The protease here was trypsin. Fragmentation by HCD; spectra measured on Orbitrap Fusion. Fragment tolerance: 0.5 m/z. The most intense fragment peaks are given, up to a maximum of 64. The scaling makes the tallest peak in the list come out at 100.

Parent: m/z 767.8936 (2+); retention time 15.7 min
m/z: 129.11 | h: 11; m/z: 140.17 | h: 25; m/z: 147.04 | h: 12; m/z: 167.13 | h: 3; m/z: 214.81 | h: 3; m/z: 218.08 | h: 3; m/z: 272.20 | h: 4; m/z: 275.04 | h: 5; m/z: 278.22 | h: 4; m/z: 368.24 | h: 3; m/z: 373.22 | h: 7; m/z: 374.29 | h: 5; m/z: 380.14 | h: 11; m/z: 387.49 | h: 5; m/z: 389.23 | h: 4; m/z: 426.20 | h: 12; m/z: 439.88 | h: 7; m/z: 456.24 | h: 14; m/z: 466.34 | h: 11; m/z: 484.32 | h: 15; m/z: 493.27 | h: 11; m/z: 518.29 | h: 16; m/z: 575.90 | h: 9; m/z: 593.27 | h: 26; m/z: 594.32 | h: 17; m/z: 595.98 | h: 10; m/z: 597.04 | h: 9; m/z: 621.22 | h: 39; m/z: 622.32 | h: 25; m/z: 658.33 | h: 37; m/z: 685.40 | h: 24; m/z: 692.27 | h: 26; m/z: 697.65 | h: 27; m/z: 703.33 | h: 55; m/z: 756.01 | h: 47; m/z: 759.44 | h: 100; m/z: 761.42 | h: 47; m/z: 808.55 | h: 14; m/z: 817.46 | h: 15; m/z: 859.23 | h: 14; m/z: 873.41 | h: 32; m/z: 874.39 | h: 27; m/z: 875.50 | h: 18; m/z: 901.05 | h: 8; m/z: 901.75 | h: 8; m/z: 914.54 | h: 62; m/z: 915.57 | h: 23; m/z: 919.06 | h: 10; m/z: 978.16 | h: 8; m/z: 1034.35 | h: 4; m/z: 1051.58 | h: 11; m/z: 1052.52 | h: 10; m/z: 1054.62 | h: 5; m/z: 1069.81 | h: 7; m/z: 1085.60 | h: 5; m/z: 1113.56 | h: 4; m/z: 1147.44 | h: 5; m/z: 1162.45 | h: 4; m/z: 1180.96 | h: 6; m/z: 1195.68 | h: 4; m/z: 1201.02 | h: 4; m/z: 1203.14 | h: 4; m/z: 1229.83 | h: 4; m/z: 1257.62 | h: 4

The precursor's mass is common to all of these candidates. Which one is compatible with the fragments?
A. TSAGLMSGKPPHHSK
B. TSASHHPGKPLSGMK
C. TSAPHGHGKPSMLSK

Choice B (TSASHHPGKPLSGMK).

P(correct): 99%
Peaks accounted for: 129.11 [y1-H2O]; 147.04 [y1]; 278.22 [y2]; 456.24 [a5]; 466.34 [b5-H2O]; 484.32 [b5]; 518.29 [y5-NH3]; 593.27 [a6]; 621.22 [b6]; 817.46 [y8]; 914.54 [y9]; 915.57 [y9 M+1]; 1051.58 [y10]; 1085.60 [a11]; 1113.56 [b11]